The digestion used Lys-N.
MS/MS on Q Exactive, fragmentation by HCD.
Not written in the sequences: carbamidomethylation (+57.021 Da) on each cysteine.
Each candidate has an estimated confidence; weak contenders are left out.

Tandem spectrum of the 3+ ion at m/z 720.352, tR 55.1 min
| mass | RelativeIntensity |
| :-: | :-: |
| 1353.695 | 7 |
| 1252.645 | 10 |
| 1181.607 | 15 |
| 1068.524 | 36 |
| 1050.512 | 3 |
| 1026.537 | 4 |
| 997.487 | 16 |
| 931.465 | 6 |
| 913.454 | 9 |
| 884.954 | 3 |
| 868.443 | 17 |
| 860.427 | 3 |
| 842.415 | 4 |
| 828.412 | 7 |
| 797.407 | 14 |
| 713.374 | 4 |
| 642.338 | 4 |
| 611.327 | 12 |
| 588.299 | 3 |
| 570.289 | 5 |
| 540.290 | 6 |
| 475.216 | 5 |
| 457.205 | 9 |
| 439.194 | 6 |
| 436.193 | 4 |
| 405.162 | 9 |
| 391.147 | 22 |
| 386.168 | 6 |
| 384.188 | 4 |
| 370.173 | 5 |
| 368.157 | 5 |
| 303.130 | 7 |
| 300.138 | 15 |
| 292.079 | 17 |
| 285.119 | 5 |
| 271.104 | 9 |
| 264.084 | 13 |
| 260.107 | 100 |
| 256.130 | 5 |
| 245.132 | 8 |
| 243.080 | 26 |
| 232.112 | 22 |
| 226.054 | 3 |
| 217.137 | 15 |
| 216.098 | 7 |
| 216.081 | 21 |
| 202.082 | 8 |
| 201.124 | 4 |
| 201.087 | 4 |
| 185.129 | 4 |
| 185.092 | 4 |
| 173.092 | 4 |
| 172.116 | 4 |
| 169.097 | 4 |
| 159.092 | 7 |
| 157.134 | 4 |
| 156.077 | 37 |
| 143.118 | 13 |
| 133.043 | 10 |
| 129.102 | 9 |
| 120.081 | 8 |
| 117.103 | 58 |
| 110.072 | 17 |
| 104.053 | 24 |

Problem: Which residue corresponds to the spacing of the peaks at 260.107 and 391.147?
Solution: Delta = 131.040; match: methionine (M) (residue mass 131.040).

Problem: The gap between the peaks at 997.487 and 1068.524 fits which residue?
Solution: With a residue mass of 71.037, alanine (A) matches the gap of 71.037.

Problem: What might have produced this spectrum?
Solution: VCMLSNTTAIAEAWARLDH
Posterior probability: 99%

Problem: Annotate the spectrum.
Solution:
- 156.08: y1 +H
- 271.10: y2 +D
- 384.19: y3 +L
- 540.29: y4 +R
- 611.33: y5 +A
- 797.41: y6 +W
- 868.44: y7 +A
- 997.49: y8 +E
- 1068.52: y9 +A
- 1181.61: y10 +I
- 1252.65: y11 +A
- 1353.70: y12 +T
- 828.41: y15^2+ +SNT
- 884.95: y16^2+ +L
- 260.11: b2 +VC
- 391.15: b3 +M
- 1050.51: y9-H2O
- 232.11: a2
- 157.13: internal AI-CO
- 173.09: internal TA
- 185.13: internal AI
- 201.09: internal AE
- 201.12: internal LS
- 202.08: internal SN
- 216.10: internal NT
- 217.14: internal ML-CO
- 245.13: internal ML
- 264.08: internal CM-CO
- 285.12: internal SNT-H2O
- 292.08: internal CM
- 303.13: internal SNT
- 405.16: internal CML
- 104.05: imm(M)
- 110.07: imm(H)
- 133.04: imm(C(cam))
- 159.09: imm(W)

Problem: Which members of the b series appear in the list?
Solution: b2 and b3.

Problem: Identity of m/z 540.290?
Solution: For m/z 540.290, the assignment is y4: the last 4 residues (RLDH), charge 1+.

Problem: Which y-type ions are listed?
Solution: y1, y2, y3, y4, y5, y6, y7, y8, y9, y10, y11, y12, y15 and y16.

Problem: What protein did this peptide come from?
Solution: Tubulin_C domain-containing protein (A0A1I8HG67), residues 520 to 538 (shared; other genes: 16).